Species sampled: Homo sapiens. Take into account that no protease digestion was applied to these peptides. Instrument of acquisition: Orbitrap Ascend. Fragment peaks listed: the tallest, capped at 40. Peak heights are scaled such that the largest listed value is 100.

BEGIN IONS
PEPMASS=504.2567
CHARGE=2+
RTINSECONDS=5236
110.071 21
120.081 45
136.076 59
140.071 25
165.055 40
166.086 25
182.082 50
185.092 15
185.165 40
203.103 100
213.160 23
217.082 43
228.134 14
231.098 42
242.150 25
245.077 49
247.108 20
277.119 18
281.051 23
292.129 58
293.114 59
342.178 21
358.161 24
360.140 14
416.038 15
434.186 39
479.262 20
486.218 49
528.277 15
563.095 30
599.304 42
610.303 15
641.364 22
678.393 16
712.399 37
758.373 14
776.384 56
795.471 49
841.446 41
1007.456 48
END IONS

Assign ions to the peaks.
136.076 (immonium Y), 182.082 (y1), 217.082 (a2), 245.077 (b2), 292.129 (y2-H2O), 293.114 (y2-NH3), 358.161 (b3), 486.218 (b4), 599.304 (b5)

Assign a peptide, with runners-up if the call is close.
DELQLVQY - 99%

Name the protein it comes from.
Protocadherin Fat 1 (FAT1, Q14517), residues 597 to 604.